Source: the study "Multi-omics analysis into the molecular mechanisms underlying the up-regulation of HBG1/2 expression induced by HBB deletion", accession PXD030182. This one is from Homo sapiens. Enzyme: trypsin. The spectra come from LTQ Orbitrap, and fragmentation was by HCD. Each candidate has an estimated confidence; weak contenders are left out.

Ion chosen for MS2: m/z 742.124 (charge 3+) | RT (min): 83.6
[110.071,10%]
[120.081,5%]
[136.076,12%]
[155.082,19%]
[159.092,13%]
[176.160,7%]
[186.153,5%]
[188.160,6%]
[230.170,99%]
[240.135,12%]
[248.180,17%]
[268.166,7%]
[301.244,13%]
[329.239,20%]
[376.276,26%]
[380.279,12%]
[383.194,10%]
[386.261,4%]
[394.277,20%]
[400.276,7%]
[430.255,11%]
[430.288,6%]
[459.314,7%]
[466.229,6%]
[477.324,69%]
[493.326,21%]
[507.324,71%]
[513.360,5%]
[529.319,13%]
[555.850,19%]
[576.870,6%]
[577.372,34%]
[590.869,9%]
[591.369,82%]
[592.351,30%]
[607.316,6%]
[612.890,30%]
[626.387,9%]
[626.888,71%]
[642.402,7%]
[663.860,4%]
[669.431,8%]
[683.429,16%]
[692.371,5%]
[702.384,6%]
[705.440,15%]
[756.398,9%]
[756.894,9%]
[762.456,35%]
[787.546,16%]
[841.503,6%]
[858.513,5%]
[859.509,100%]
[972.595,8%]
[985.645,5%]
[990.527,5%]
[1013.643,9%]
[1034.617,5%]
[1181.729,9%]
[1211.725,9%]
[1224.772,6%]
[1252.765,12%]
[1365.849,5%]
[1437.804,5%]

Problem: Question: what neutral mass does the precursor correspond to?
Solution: Result 2223.350 Da; calc: (m/z − 1.00728) × 3.

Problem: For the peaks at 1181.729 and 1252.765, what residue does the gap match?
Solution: The match is alanine (A): gap 71.036, residue mass 71.037.

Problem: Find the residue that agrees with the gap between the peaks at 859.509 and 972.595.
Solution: A gap of 113.086 fits leucine or isoleucine (L/I), residue mass 113.084.

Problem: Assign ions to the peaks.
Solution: PG internal = 155.082, tag ion = 230.170, PAA internal = 240.135, LPG internal = 268.166, a1 = 301.244, b1 = 329.239, y1 = 376.276, PGLD internal = 383.194, b3++ = 394.277, y6++ = 430.255, b2 = 430.288, y2-H2O = 459.314, PEPAA internal = 466.229, y2 = 477.324, b5++ = 507.324, b6++ = 555.850, b7++ = 591.369, y3 = 592.351, b8++ = 626.888, b9++ = 683.429, y4 = 705.440, y5 = 762.456, b3 = 787.546, y6-H2O = 841.503, y6 = 859.509, y7 = 972.595, a5 = 985.645, b5 = 1013.643, b7 = 1181.729, y10 = 1211.725, a8 = 1224.772, b8 = 1252.765, b9 = 1365.849, y12 = 1437.804

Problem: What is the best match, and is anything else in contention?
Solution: [+229.1629]-VTK[+229.1629]PEPAALPGLDTK[+229.1629]
Reliability: firm